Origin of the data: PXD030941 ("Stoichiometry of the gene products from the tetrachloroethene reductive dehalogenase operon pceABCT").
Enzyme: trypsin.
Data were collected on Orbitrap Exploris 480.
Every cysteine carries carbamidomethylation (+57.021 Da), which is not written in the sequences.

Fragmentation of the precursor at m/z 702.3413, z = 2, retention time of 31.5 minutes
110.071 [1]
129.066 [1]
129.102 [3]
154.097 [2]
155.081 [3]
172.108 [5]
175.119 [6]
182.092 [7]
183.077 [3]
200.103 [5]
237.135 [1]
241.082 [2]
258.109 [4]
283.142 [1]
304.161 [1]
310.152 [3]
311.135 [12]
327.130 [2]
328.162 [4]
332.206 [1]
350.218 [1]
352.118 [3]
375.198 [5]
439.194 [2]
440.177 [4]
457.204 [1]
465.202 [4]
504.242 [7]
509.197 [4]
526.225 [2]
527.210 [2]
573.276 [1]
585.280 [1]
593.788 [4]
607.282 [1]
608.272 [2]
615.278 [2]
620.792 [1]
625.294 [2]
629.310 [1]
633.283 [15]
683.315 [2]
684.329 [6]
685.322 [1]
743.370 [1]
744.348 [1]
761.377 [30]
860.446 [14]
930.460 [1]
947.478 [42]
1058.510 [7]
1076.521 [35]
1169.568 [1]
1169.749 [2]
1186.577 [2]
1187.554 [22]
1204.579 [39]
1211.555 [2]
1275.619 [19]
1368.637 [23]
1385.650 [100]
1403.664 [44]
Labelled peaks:
175.119 → y1
304.161 → y2
375.198 → y3
504.242 → y4
633.283 → y5
761.377 → y6
860.446 → y7
947.478 → y8
1076.521 → y9
1204.579 → y10
1275.619 → y11
200.103 → b2
328.162 → b3
457.204 → b4
743.370 → y6-H2O
744.348 → y6-NH3
930.460 → y8-NH3
1058.510 → y9-H2O
1186.577 → y10-H2O
1187.554 → y10-NH3
593.788 → y10-H2O++
629.310 → y11-H2O++
182.092 → b2-H2O
183.077 → b2-NH3
310.152 → b3-H2O
311.135 → b3-NH3
439.194 → b4-H2O
440.177 → b4-NH3
526.225 → b5-H2O
527.210 → b5-NH3
625.294 → b6-H2O
1211.555 → b11-H2O
172.108 → a2
258.109 → int. QE
What it could be:
  QAQESVKEEAER (high)
PTMs: none
Explained intensity: 59%
Cleavages seen: 11 of 11
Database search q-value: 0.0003
Observed mass: 1402.668 Da
Residues whose order the peaks leave open: none